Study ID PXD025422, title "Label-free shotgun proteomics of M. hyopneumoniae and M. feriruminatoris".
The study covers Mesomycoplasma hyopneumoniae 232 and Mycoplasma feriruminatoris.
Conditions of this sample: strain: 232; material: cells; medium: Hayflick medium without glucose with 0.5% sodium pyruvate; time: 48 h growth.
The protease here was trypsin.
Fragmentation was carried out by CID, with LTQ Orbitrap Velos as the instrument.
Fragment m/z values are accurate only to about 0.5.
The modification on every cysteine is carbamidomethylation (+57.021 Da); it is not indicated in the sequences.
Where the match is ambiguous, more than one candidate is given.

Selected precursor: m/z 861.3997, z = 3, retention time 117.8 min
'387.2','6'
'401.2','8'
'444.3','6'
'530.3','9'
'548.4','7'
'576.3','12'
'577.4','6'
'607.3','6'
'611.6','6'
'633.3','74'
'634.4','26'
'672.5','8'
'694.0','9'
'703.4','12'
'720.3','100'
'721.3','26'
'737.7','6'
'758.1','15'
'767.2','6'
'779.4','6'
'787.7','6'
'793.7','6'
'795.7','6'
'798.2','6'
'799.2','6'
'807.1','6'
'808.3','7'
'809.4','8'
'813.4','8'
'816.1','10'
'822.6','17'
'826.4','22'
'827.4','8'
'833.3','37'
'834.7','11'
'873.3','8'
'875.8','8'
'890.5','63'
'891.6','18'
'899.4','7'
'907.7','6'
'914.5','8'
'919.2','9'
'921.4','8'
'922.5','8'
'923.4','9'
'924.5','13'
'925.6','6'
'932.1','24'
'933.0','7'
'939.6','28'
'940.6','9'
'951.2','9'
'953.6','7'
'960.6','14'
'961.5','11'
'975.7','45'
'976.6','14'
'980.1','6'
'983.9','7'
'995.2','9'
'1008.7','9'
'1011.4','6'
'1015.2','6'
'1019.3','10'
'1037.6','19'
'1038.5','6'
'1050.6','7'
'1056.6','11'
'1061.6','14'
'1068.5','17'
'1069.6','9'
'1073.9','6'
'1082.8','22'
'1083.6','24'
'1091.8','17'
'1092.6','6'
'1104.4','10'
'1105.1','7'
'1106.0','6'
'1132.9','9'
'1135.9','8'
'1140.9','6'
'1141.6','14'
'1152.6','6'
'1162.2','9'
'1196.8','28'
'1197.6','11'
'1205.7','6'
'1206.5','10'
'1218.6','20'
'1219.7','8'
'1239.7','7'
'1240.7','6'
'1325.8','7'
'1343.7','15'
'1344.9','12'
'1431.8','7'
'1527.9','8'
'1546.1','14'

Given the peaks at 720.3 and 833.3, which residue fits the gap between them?
Subtraction gives 113.0, which matches the residue mass of leucine or isoleucine (L/I) (113.1).

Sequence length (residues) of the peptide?
Number of residues: 23.

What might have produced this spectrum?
{"TAEVFDYLEQFSDFGLSGNSDLK": "confident"}

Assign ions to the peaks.
401.2 -> b4, 444.3 -> y4-H2O, 530.3 -> b5-H2O, 548.4 -> b5, 576.3 -> y5, 633.3 -> y6, 634.4 -> y6 M+1, 672.5 -> b11^2+, 694.0 -> y13^2+, 703.4 -> y7-NH3, 720.3 -> y7, 721.3 -> y7 M+1, 758.1 -> y14^2+, 808.3 -> b7-H2O, 813.4 -> y15-H2O^2+, 822.6 -> y15^2+, 826.4 -> b7, 827.4 -> b7 M+1, 833.3 -> y8, 890.5 -> y9, 891.6 -> y9 M+1, 921.4 -> b8-H2O, 932.1 -> b16^2+, 939.6 -> b8, 940.6 -> b8 M+1, 960.6 -> y17^2+, 975.7 -> b17^2+, 995.2 -> b18-H2O^2+, 1037.6 -> y10, 1038.5 -> y10 M+1, 1050.6 -> b9-H2O, 1068.5 -> b9, 1069.6 -> b9 M+1, 1091.8 -> y19^2+, 1152.6 -> y11, 1162.2 -> b21^2+, 1196.8 -> y21-H2O^2+ or b10, 1205.7 -> y21^2+, 1218.6 -> b22^2+, 1239.7 -> y12, 1240.7 -> y12 M+1, 1343.7 -> b11, 1344.9 -> b11 M+1

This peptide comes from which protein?
Dihydrolipoyl dehydrogenase (pdhD, Q600F1, Mesomycoplasma hyopneumoniae), residues 212 to 234.

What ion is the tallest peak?
The signal at m/z 720.3 is annotated y7: the last 7 residues (SGNSDLK), charge 1+.